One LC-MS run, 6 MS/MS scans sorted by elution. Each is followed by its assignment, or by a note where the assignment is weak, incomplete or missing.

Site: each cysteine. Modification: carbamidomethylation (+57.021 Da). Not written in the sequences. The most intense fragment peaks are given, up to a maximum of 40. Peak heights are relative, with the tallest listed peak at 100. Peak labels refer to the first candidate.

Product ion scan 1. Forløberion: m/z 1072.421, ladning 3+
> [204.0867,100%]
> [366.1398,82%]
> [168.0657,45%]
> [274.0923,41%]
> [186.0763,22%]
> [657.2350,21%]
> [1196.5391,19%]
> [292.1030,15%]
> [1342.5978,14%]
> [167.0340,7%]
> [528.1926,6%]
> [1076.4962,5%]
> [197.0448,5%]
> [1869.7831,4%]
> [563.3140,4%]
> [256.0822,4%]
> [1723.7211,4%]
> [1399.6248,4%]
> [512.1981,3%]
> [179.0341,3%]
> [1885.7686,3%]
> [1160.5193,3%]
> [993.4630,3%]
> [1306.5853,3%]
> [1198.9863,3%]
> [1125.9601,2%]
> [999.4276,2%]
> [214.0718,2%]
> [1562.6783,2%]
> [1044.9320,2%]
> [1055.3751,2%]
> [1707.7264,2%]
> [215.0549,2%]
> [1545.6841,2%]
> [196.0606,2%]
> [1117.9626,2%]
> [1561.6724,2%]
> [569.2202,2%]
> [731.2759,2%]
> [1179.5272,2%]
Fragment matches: none
ID: unidentified

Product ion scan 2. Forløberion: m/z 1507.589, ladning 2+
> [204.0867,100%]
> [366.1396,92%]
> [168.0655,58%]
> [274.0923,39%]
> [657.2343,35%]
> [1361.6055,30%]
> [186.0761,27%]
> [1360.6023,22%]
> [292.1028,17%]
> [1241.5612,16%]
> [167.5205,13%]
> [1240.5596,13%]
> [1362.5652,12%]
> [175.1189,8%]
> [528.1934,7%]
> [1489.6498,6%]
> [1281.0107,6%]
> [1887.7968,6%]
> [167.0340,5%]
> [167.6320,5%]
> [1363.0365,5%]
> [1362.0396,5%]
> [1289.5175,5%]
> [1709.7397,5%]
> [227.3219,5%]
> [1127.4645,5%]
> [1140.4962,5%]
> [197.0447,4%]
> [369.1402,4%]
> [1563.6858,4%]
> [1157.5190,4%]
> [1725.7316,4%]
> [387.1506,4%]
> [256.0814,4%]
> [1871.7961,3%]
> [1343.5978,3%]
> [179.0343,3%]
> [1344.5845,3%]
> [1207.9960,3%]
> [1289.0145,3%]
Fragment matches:
175.1189 → y1 +R
387.1506 → b3 +EEQ
369.1402 → b3-H2O
168.0655 → HexNAc-2H2O
186.0761 → HexNAc-H2O
204.0867 → HexNAc
274.0923 → NeuAc-H2O
292.1028 → NeuAc
366.1396 → HexHexNAc
528.1934 → Hex2HexNAc
657.2343 → HexHexNAcNeuAc
1157.5190 → Y0
1360.6023 → Y1
1563.6858 → Y2
1709.7397 → Y2+Fuc
1725.7316 → Y3
1887.7968 → Y4
1361.6055 → Y1 isotope
ID: EEQFN(HexNAc3Hex5Fuc1NeuAc1)STFR - good, 90%
Share of listed intensity explained: 78%
Backbone bonds with an ion: 2 of 8
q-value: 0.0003
Residues whose order the peaks leave open: E1-Q3, F4-F8

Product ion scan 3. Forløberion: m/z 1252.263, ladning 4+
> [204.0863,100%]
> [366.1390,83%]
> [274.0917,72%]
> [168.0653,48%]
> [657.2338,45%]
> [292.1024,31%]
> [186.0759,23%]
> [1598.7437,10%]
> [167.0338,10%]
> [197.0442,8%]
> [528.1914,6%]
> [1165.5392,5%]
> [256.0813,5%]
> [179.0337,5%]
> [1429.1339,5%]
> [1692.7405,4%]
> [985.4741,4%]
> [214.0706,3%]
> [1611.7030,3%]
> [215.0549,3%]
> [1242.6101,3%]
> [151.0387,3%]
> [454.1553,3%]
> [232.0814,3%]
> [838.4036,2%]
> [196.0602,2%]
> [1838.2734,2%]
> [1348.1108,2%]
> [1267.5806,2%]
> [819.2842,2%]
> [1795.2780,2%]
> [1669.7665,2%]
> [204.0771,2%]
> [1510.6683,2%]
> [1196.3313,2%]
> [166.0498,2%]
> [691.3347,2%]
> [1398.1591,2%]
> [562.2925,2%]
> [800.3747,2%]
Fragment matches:
562.2925 → y5
691.3347 → y6 +E
838.4036 → y7 +F
985.4741 → y8 +F
1242.6101 → y11 +SAV
1598.7437 → y15
1669.7665 → y16 +A
168.0653 → HexNAc-2H2O
186.0759 → HexNAc-H2O
204.0863 → HexNAc
274.0917 → NeuAc-H2O
292.1024 → NeuAc
366.1390 → HexHexNAc
528.1914 → Hex2HexNAc
657.2338 → HexHexNAcNeuAc
1165.5392 → Y1++
1348.1108 → Y3++
1429.1339 → Y4++
ID: ENLTAPGSDSAVFFEQGTTR plus an N-glycan near 2879 Da; its composition is open - good, 90%

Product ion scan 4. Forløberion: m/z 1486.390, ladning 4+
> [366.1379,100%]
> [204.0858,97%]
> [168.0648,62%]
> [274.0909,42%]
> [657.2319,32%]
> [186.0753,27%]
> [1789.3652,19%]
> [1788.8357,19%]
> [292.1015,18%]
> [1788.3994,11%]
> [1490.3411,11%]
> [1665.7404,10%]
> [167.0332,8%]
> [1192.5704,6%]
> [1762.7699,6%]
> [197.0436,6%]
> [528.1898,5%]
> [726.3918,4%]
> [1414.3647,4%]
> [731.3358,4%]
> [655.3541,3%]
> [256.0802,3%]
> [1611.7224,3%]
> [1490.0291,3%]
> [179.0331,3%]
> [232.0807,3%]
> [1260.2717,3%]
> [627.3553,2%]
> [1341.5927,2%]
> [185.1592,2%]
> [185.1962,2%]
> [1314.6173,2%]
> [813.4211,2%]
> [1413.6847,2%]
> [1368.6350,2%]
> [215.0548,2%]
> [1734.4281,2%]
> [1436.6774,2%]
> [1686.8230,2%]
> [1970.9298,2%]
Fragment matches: none
ID: unassigned

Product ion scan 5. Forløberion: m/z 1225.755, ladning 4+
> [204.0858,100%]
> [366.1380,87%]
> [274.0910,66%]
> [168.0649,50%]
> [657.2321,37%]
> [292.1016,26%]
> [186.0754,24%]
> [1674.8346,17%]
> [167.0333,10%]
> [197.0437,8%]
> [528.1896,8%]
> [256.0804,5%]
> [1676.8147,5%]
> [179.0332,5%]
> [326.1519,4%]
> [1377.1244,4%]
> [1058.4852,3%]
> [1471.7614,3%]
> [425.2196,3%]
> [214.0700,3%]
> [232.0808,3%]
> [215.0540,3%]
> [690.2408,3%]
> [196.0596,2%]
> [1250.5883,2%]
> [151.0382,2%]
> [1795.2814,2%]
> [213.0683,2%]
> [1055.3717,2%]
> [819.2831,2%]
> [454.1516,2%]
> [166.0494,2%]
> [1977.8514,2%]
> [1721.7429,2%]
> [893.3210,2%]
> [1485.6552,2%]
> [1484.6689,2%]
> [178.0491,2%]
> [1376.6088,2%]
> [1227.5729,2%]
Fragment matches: none
ID: no peptide assigned

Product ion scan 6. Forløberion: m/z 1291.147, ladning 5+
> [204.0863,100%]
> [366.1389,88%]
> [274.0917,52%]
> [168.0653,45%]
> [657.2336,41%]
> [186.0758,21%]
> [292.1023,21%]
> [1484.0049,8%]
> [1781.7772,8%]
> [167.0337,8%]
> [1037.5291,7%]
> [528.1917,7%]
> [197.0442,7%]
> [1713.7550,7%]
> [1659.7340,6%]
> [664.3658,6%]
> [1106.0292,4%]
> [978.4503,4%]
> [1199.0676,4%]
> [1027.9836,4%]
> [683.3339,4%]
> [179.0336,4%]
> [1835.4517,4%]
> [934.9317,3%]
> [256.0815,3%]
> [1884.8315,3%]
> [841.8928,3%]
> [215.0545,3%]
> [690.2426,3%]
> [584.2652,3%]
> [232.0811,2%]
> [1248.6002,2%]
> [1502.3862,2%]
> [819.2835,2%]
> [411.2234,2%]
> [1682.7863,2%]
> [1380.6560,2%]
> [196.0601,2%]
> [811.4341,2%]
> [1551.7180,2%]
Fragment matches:
411.2234 → y3 +YTK
664.3658 → y6 +PGV
811.4341 → y7 +F
1037.5291 → y9 +PE
1682.7863 → y15
841.8928 → y15++
934.9317 → y16++ +W
978.4503 → y17++ +S
1027.9836 → y18++ +V
1106.0292 → y20++ +GV
1199.0676 → y21++ +W
1248.6002 → y22++ +V
1380.6560 → y24++ +TY
584.2652 → b7
683.3339 → b8 +V
168.0653 → HexNAc-2H2O
186.0758 → HexNAc-H2O
204.0863 → HexNAc
274.0917 → NeuAc-H2O
292.1023 → NeuAc
366.1389 → HexHexNAc
528.1917 → Hex2HexNAc
657.2336 → HexHexNAcNeuAc
1484.0049 → Y1+++
1659.7340 → Y4+++
1713.7550 → Y5+++
ID: GDSGGPLVCMDANN(HexNAc4Hex5NeuAc2)VTYVWGVVSWGENCGKPEFPGVYTK - good, 90%
Share of listed intensity explained: 90%
Backbone bonds with an ion: 14 of 38
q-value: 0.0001
Residues whose order the peaks leave open: G1-L7, C9-V15, T16-Y17, G20-V21, G25-K30, P31-E32, P34-V36, Y37-K39

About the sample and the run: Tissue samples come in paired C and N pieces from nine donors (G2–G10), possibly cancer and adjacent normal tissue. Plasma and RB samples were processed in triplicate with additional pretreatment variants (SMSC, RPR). The sample: material: plasma. The peptides come from proteins digested with trypsin. Precursor fragmentation: HCD.